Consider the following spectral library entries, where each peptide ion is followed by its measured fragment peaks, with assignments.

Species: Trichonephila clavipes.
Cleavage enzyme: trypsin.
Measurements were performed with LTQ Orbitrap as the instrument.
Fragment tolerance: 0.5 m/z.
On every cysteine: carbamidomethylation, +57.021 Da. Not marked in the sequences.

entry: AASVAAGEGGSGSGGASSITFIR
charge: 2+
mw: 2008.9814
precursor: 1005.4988
masses: [987.46, 536.39, 1353.62, 1539.76, 986.62, 1474.46, 736.48, 1108.51, 1456.72, 1273.46, 1179.65, 1037.47, 823.51, 901.31, 1152.69, 1575.53, 1835.86, 1817.86, 972.32, 1250.76, 922.63, 1321.55, 840.44, 858.41, 1187.37, 1658.86, 1296.62, 1255.32, 984.39, 759.30, 1087.44, 435.37, 1722.60, 934.53, 1392.53, 1095.56, 951.69, 688.35, 1482.90, 1169.48]
heights: [1.000, 0.875, 0.857, 0.843, 0.734, 0.707, 0.672, 0.666, 0.652, 0.616, 0.615, 0.606, 0.576, 0.536, 0.533, 0.511, 0.492, 0.474, 0.456, 0.427, 0.425, 0.407, 0.398, 0.390, 0.359, 0.352, 0.344, 0.307, 0.307, 0.300, 0.298, 0.272, 0.267, 0.267, 0.247, 0.247, 0.245, 0.241, 0.240, 0.235]
label: [null, "y4", "y15", "y17", null, "b19", "y6", null, "b19-H2O", null, null, null, "y7", null, "y12", "b20", "b22", "b22-H2O", null, null, null, null, "b11-H2O", "b11", "b16", null, "y14", null, "b13-H2O", null, null, "y3", "b21", "y9-NH3 or y21^2", null, "y11", "y9", null, "y16", "b16-H2O"]
Confidence: high